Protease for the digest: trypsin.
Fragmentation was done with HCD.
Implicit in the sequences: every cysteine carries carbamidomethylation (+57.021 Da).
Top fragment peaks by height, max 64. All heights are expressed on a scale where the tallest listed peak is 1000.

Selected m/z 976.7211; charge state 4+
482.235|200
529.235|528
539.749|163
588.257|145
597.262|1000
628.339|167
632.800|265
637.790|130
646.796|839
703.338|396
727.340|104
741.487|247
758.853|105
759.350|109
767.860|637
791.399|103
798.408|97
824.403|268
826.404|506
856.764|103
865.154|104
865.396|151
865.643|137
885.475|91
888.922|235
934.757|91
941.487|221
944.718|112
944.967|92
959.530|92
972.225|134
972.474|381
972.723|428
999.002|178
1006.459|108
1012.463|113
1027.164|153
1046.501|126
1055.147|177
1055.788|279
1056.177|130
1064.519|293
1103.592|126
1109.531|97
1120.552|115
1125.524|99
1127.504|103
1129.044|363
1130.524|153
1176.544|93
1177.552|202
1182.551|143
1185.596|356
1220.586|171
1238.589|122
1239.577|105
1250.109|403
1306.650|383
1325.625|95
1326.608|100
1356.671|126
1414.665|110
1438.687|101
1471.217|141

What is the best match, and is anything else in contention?
EQRDPTVHDDVLELEMDELNRHECMAPLTALVK, very strong, 99%

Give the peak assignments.
741.487 (y7), 1103.592 (y10), 941.487 (y16 2+), 999.002 (y17 2+), 1064.519 (y18 2+), 1129.044 (y19 2+), 1250.109 (y21 2+), 1306.650 (y22 2+), 1471.217 (y25 2+), 529.235 (b4), 727.340 (b6), 826.404 (b7), 482.235 (b8 2+), 539.749 (b9 2+), 597.262 (b10 2+), 646.796 (b11 2+), 703.338 (b12 2+), 767.860 (b13 2+), 824.403 (b14 2+), 888.922 (b15 2+), 1182.551 (b30 3+), 588.257 (b10-H2O 2+), 637.790 (b11-H2O 2+), 758.853 (b13-H2O 2+), 759.350 (b13-NH3 2+), 798.408 (a7), 972.225 (precursor-H2O 4+), 972.474 (precursor-NH3 4+), 972.723 (precursor-NH3 4+ 13C)

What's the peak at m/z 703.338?
Identity of m/z 703.338: b12 2+ - the first 12 residues (EQRDPTVHDDVL), charge 2+.

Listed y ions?
y7, y10, y16, y17, y18, y19, y21, y22 and y25.